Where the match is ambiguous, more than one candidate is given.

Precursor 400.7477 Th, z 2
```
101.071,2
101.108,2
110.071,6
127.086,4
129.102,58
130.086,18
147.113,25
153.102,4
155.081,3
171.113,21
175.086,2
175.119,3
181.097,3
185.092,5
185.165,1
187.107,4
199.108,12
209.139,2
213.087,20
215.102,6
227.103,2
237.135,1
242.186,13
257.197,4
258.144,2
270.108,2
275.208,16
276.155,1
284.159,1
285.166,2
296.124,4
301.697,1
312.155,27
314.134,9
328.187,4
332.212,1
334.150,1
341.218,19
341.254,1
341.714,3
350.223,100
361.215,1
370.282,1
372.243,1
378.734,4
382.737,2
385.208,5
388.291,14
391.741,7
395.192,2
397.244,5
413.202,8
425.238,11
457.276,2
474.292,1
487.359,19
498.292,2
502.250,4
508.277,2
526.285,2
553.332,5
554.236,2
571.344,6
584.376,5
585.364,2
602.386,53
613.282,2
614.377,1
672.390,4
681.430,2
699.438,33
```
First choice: TPDVLKK
How sure: confident
Modifications: none
Monoisotopic mass: 799.4804 Da
Mass error: +0.6 ppm
Bond coverage: 6 of 6
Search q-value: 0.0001
Organism: Homo sapiens
Precursor neutral mass: 799.481 Da
Order taken from the database: none
Marked peaks:
147.113,y1 +K
275.208,y2 +K
388.291,y3 +L
487.359,y4 +V
602.386,y5 +D
301.697,y5++
699.438,y6 +P
350.223,y6++
199.108,b2 +TP
314.134,b3 +D
413.202,b4 +V
526.285,b5 +L
129.102,y1-H2O
130.086,y1-NH3
257.197,y2-H2O
370.282,y3-H2O
584.376,y5-H2O
585.364,y5-NH3
681.430,y6-H2O
341.218,y6-H2O++
341.714,y6-NH3++
181.097,b2-H2O
296.124,b3-H2O
395.192,b4-H2O
508.277,b5-H2O
171.113,a2
385.208,a4
498.292,a5
391.741,precursor-H2O++
185.092,int PD-CO
187.107,int DV-CO
213.087,int PD
215.102,int DV
242.186,int LK
312.155,int PDV
328.187,int DVL
341.254,int VLK
425.238,int PDVL
553.332,int PDVLK
101.108,immonium K

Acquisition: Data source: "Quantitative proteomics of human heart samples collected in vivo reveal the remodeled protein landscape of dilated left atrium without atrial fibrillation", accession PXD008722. Derived from Homo sapiens. Conditions of this sample: material: right atrium biopsy; clinical group: mitral valve regurgitation; fraction: 10. The digesting enzyme was trypsin. Mass spectrometer Q Exactive, fragmentation HCD.